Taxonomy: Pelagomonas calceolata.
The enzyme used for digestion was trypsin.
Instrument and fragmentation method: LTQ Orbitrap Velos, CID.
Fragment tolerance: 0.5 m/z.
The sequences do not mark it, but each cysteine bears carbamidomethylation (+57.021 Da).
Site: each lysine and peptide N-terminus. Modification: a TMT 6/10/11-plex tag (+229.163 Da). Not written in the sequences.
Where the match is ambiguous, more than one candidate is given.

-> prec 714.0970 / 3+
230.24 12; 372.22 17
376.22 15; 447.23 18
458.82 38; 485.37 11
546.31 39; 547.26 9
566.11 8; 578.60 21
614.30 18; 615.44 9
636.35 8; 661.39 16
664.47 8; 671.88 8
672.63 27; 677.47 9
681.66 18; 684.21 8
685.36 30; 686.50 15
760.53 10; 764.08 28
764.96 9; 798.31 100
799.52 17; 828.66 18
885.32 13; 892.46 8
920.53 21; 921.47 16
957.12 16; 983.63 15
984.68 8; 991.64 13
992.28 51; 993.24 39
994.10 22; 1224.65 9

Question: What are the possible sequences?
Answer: AALEALPTLDRVDVAK, probability 99%

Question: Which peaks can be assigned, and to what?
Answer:
b13 2+ or b6 798.31
y3 546.31
y6 2+ 458.82
b5 685.36
y12 2+ 764.08
y15 2+ 920.53
y2 447.23
b4 614.30
y13 2+ 828.66
b2 372.22
y4 661.39
b5 isotope 686.50
y1 376.22
y14 2+ 885.32
b3 485.37
y5 760.53
b10 1224.65
y3 isotope 547.26
b4 isotope 615.44
y10 2+ 671.88

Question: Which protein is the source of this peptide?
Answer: Calmodulin (PECAL_4P27440, A0A8J2SQT3), residues 2770 to 2785.

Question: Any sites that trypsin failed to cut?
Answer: Missed cleavage count: 1; located after R11.

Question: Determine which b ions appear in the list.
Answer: b2, b3, b4, b5 and b10.

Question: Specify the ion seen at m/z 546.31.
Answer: The peak at m/z 546.31 belongs to y3, i.e. the last 3 residues (VAK), charge 1+.